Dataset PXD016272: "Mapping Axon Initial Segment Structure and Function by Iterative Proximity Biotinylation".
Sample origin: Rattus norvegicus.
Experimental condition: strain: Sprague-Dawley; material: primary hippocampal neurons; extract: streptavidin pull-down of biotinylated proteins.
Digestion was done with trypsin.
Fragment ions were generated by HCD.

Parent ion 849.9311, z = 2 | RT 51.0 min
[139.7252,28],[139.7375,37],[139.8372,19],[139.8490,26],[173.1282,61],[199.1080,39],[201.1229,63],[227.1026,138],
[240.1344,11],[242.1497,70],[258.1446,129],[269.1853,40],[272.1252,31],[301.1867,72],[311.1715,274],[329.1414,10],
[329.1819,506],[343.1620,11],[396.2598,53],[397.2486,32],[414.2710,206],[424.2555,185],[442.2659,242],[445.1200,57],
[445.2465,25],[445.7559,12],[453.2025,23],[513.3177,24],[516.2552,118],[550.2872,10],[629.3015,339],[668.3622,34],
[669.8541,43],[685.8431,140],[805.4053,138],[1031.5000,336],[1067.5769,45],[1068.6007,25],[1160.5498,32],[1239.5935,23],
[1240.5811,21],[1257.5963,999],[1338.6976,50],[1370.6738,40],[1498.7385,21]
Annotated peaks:
  550.2872 y5
  805.4053 y8 +PSA
  1031.5000 y10 +PE
  516.2552 y10²⁺
  1160.5498 y11 +E
  1257.5963 y12 +P
  629.3015 y12²⁺
  1370.6738 y13 +L
  685.8431 y13²⁺
  1498.7385 y15 +GA
  201.1229 b2 +SI
  258.1446 b3 +G
  329.1819 b4 +A
  442.2659 b5 +L
  668.3622 b7 +PE
  1239.5935 y12-H2O
  240.1344 b3-H2O
  311.1715 b4-H2O
  424.2555 b5-H2O
  173.1282 a2
  301.1867 a4
  414.2710 a5
  199.1080 int. PE-CO
  227.1026 int. PE
  242.1497 int. IGA
  343.1620 int. PSAS
What it could be:
1. SIGALPEPEPSASTSQK: 0.99
Modifications: none
Calculated monoisotopic mass: 1697.8472 Da
Error: +0.3 ppm
Explained intensity: 88%
Source protein: G protein-regulated inducer of neurite outgrowth 1 (Gprin1, A0A8I6AJM0)
Position in protein: 649-665
Organism: Rattus norvegicus
Order taken from the database: S1-I2, P8-E9, P10-A12, S13-K17